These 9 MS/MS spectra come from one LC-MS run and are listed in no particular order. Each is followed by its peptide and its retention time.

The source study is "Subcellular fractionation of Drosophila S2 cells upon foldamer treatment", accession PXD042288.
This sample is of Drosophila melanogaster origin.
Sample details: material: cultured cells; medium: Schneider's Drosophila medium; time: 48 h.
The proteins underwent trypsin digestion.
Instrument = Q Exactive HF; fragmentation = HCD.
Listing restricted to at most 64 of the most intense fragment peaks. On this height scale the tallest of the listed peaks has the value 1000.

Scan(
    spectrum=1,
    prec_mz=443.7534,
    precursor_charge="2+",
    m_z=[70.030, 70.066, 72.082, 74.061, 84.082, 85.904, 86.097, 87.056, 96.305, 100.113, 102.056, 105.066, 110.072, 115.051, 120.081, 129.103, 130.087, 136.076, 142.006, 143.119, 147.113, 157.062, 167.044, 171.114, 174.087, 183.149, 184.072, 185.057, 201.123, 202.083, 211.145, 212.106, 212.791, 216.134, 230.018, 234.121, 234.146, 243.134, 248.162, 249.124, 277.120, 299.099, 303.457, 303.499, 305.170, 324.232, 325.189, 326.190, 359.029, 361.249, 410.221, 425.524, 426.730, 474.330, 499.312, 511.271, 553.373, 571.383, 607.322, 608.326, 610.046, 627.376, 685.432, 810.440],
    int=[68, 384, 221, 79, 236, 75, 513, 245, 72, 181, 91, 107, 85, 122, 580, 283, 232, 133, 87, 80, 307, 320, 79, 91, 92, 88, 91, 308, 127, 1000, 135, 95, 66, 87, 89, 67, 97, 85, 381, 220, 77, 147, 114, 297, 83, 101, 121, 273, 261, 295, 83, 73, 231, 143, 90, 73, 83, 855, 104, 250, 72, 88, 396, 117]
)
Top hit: SNNPLLTK (0.99)
Assignments:
147.113 y1
248.162 y2
361.249 y3
474.330 y4
571.383 y5
685.432 y6
202.083 b2
129.103 y1-H2O
130.087 y1-NH3
553.373 y5-H2O
184.072 b2-H2O
185.057 b2-NH3
299.099 b3-NH3
174.087 a2
183.149 int. PL-CO
211.145 int. PL
212.106 int. NP
324.232 int. PLL
325.189 int. NPL
70.066 imm. P
74.061 imm. T
84.082 imm. K-NH3
86.097 imm. L/I
87.056 imm. N
tR = 30.1 min

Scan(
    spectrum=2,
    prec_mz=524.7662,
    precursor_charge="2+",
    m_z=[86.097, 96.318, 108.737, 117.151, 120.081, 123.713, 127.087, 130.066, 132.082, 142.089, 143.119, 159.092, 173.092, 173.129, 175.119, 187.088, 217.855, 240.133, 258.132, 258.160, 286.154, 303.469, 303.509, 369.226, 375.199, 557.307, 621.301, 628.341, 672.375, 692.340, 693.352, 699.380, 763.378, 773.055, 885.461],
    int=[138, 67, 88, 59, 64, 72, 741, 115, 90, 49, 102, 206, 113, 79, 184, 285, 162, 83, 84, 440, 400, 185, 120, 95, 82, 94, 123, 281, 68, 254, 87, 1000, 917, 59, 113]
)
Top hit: VWAAM(ox)VAER (0.99)
Assignments:
175.119 y1
375.199 y3
621.301 y5
692.340 y6
763.378 y7
286.154 b2
557.307 y5-CH4SO
628.341 y6-CH4SO
699.380 y7-CH4SO
885.461 y8-CH4SO
258.160 a2
159.092 imm. W
tR = 35.0 min

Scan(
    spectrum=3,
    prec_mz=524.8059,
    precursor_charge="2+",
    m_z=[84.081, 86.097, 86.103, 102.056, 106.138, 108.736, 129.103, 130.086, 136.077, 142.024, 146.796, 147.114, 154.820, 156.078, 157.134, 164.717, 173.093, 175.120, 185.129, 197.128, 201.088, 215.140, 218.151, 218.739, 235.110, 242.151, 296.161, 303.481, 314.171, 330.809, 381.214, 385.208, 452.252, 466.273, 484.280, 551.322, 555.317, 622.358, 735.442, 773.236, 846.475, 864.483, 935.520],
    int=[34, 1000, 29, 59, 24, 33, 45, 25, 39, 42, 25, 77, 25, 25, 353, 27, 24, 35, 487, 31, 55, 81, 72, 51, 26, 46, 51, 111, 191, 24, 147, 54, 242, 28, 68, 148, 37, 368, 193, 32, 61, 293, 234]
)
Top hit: IAEIAVAYAK (0.99)
Assignments:
147.114 y1
218.151 y2
381.214 y3
452.252 y4
551.322 y5
622.358 y6
735.442 y7
864.483 y8
935.520 y9
185.129 b2
314.171 b3
129.103 y1-H2O
130.086 y1-NH3
846.475 y8-H2O
296.161 b3-H2O
157.134 a2
173.093 int. AE-CO
201.088 int. AE
235.110 int. AY
242.151 int. AVA
385.208 int. AEIA
84.081 imm. K-NH3
86.097 imm. L/I
102.056 imm. E
136.077 imm. Y
tR = 40.9 min

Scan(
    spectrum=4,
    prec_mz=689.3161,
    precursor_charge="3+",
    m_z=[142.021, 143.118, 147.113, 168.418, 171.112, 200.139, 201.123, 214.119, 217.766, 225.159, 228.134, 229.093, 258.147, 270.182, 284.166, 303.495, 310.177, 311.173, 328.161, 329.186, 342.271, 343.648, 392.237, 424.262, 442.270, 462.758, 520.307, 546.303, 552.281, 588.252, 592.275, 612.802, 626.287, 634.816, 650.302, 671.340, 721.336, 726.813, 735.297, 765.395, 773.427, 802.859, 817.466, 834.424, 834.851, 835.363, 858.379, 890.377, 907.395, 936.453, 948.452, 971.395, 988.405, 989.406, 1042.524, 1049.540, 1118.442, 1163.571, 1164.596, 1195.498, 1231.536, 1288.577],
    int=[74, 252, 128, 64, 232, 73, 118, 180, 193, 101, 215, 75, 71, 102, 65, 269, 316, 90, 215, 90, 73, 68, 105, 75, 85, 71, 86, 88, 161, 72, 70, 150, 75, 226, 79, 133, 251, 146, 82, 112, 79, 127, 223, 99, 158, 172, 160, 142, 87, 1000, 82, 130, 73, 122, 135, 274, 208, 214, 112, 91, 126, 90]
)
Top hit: GLVQTDGSISHHDM(ox)FDYK (0.99)
Assignments:
147.113 y1
310.177 y2
971.395 y7
1195.498 y9
726.813 y12²⁺
834.851 y14²⁺
171.112 b2
270.182 b3
671.340 b7
907.395 y7-CH4SO
890.377 y15-NH3²⁺
143.118 a2
258.147 int. GSI
442.270 int. LVQT
tR = 38.0 min

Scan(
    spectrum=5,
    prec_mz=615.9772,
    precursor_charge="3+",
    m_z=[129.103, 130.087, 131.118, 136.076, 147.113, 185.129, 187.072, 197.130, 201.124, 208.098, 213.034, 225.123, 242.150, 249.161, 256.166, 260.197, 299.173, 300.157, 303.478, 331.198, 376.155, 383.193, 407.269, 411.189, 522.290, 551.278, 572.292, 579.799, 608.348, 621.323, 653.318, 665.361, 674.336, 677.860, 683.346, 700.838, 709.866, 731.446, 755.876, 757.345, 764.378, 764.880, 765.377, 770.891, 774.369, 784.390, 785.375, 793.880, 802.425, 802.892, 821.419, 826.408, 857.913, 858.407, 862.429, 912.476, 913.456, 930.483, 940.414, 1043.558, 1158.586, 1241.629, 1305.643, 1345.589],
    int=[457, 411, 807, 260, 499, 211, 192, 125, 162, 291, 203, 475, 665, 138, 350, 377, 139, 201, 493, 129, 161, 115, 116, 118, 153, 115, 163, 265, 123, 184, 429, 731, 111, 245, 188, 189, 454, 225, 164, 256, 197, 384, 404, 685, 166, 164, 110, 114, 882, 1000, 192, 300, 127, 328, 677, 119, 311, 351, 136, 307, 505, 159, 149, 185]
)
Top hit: LQGELM(ox)DLQHGSNFLK (0.99)
Assignments:
147.113 y1
260.197 y2
407.269 y3
608.348 y5
665.361 y6
802.425 y7
930.483 y8
1043.558 y9
522.290 y9²⁺
1158.586 y10
579.799 y10²⁺
1305.643 y11
653.318 y11²⁺
709.866 y12²⁺
774.369 y13²⁺
802.892 y14²⁺
242.150 b2
299.173 b3
793.880 b14²⁺
129.103 y1-H2O
130.087 y1-NH3
912.476 y8-H2O
913.456 y8-NH3
1241.629 y11-CH4SO
621.323 y11-CH4SO²⁺
677.860 y12-CH4SO²⁺
765.377 y13-H2O²⁺
770.891 y14-CH4SO²⁺
857.913 y15-H2O²⁺
858.407 y15-NH3²⁺
225.123 b2-NH3
411.189 b4-NH3
187.072 int. GE
300.157 int. GEL
376.155 int. LM(ox)D
tR = 46.5 min

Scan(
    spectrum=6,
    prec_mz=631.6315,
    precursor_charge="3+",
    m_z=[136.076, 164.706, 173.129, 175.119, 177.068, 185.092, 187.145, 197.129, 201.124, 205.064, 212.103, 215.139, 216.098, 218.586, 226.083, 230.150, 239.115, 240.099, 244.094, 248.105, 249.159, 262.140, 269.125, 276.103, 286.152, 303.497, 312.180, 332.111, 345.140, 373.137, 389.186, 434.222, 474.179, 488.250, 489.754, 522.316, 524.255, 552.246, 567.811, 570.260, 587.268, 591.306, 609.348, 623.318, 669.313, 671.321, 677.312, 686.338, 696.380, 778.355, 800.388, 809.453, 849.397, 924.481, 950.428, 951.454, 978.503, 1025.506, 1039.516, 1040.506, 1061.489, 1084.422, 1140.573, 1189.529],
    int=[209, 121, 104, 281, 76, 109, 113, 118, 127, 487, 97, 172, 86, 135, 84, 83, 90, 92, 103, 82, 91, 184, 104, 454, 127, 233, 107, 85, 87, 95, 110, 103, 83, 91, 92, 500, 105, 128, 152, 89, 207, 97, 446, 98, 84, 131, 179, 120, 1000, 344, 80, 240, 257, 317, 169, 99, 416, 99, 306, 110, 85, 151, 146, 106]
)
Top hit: M(ox)GALYSNTDDLSSPIHR (0.99)
Assignments:
175.119 y1
312.180 y2
522.316 y4
609.348 y5
696.380 y6
809.453 y7
924.481 y8
1039.516 y9
1140.573 y10
671.321 y12²⁺
205.064 b2
276.103 b3
389.186 b4
552.246 b5
1084.422 b10
800.388 y14-H2O²⁺
212.103 b3-CH4SO
488.250 b5-CH4SO
177.068 a2
248.105 a3
524.255 a5
173.129 int. LS-CO
185.092 int. SP
201.124 int. LS
216.098 int. NT
332.111 int. TDD
136.076 imm. Y
tR = 41.0 min

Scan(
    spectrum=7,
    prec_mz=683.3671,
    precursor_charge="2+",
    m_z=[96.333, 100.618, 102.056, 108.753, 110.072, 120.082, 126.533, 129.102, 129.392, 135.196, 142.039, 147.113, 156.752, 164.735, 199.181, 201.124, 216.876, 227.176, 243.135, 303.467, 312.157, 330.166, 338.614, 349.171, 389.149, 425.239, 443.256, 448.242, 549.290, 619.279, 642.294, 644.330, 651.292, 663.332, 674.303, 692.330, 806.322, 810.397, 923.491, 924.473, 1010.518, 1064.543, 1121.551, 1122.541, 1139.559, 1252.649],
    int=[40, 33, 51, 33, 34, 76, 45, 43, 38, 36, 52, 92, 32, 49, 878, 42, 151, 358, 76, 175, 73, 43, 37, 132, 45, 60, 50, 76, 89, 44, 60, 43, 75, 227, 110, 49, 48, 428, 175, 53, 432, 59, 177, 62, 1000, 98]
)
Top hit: IIESLFNTVSDK (0.99)
Assignments:
147.113 y1
349.171 y3
448.242 y4
549.290 y5
663.332 y6
810.397 y7
923.491 y8
1010.518 y9
1139.559 y10
1252.649 y11
227.176 b2
443.256 b4
129.102 y1-H2O
1121.551 y10-H2O
1122.541 y10-NH3
425.239 b4-H2O
199.181 a2
201.124 int. SL
243.135 int. IE
312.157 int. IES-H2O
330.166 int. IES
102.056 imm. E
120.082 imm. F
tR = 52.3 min

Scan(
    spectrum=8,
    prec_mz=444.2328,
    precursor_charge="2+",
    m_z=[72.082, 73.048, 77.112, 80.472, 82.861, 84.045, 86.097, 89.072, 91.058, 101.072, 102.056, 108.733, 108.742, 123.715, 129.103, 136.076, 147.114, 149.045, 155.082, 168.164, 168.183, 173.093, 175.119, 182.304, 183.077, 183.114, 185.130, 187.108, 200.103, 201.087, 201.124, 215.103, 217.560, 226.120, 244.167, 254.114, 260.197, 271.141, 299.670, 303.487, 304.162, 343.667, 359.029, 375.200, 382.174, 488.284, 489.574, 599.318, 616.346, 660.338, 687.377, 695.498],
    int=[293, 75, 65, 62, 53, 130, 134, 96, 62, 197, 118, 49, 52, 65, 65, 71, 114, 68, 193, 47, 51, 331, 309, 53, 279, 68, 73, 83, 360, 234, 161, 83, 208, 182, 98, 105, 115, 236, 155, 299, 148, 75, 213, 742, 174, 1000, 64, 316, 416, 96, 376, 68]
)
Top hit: EAAQLAER (0.99)
Assignments:
175.119 y1
304.162 y2
375.200 y3
488.284 y4
616.346 y5
687.377 y6
201.087 b2
599.318 y5-NH3
299.670 y5-H2O²⁺
183.077 b2-H2O
254.114 b3-H2O
382.174 b4-H2O
102.056 a1
173.093 a2
185.130 int. LA
200.103 int. AQ
271.141 int. AAQ
84.045 imm. E-H2O
86.097 imm. L/I
101.072 imm. Q
tR = 24.6 min

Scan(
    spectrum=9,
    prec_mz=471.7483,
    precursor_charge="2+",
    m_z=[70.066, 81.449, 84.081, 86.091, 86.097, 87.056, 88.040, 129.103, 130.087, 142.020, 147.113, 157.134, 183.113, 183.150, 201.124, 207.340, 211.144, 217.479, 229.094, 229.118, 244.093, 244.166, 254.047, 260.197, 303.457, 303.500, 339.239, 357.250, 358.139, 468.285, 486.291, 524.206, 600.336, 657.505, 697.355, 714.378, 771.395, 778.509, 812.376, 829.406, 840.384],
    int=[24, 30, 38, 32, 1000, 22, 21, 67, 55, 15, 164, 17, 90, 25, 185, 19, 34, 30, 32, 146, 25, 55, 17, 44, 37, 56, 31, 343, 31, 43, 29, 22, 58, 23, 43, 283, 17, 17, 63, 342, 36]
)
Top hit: LDNNEPLK (0.99)
Assignments:
147.113 y1
260.197 y2
357.250 y3
486.291 y4
600.336 y5
714.378 y6
829.406 y7
229.118 b2
129.103 y1-H2O
130.087 y1-NH3
339.239 y3-H2O
468.285 y4-H2O
697.355 y6-NH3
812.376 y7-NH3
201.124 a2
183.150 int. PL-CO
211.144 int. PL
229.094 int. NN
244.093 int. NE
358.139 int. NNE
70.066 imm. P
84.081 imm. K-NH3
86.097 imm. L/I
87.056 imm. N
88.040 imm. D
tR = 27.2 min